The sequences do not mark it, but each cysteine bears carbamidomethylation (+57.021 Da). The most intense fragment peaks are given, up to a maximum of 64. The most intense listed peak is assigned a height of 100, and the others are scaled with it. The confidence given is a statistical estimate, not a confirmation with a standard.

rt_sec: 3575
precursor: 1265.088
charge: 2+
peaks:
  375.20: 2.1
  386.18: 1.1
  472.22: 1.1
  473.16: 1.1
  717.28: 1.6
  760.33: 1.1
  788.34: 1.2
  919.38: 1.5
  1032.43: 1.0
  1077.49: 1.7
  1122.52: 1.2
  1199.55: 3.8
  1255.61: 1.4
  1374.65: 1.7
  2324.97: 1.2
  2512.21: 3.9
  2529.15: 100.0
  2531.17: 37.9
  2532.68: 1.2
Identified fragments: 375.20 y4, 1255.61 y11, 1122.52 y20(2+), 717.28 b7, 788.34 b8 +A, 919.38 b9 +M, 1199.55 y22-H2O(2+)
Candidate: LGDNADMAMIELVDFNELYNGGK, 90%
Modifications: none; Monoisotopic mass: 2528.1563 Da; Bond coverage: 6 of 22; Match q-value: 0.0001; Source protein: Large ribosomal subunit protein bL17 (rplQ, A5FN14); Order not fixed by the main ion series: L1-D3, N4-M7, I10-L12, V13-Y19, N20-K23

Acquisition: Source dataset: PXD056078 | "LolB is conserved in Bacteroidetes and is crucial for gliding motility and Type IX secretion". The biological source of the sample is Flavobacterium johnsoniae. Peptides were produced with trypsin as the protease. Acquired on timsTOF Pro.